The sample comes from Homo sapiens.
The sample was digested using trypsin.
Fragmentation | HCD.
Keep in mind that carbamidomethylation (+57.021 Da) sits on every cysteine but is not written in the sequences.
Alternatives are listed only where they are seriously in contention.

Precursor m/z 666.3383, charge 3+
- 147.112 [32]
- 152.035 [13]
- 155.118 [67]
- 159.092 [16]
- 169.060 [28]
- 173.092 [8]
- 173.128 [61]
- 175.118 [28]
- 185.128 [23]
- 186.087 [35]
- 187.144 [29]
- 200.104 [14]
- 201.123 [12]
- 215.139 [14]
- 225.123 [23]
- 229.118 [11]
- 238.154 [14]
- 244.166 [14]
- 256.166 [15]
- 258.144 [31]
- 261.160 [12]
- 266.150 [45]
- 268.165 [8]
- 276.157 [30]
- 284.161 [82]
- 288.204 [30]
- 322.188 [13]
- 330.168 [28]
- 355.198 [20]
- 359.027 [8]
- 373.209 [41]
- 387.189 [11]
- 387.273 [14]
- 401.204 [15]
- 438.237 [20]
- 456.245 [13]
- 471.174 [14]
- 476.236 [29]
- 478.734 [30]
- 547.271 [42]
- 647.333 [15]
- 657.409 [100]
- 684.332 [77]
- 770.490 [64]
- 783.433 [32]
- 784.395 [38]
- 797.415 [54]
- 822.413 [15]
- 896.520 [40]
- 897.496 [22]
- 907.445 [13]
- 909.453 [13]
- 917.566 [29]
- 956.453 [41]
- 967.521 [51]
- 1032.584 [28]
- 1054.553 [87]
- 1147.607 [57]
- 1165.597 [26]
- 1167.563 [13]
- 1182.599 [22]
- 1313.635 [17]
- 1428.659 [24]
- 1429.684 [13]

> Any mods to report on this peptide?
Yes, it carries acetylation on the N-terminus.

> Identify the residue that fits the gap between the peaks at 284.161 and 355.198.
Measured gap 71.037 versus residue mass 71.037: a match to alanine (A).

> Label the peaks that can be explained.
m/z 147.112: y1
m/z 256.166: a2
m/z 258.144: y2-H2O
m/z 266.150: b2-H2O
m/z 276.157: y2
m/z 284.161: b2
m/z 322.188: internal-IHA
m/z 330.168: internal-TLD
m/z 355.198: b3
m/z 387.189: y3-H2O
m/z 401.204: internal-ATLD
m/z 438.237: b4-H2O
m/z 456.245: b4
m/z 476.236: y4
m/z 547.271: y5
m/z 684.332: y6
m/z 797.415: y7
m/z 967.521: y9
m/z 1054.553: y10
m/z 1165.597: y11-NH3
m/z 1182.599: y11

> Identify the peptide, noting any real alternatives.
{"(ac)-LQATLDMQSGIIHAAEEK": "high"}

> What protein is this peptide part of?
26S proteasome non-ATPase regulatory subunit 11 (PSMD11, O00231), residues 206 to 223.

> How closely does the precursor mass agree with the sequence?
From the calculated m/z, 666.3385, an error of -0.2 ppm follows.

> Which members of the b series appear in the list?
b2, b3 and b4.

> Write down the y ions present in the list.
y1, y2, y4, y5, y6, y7, y9, y10 and y11.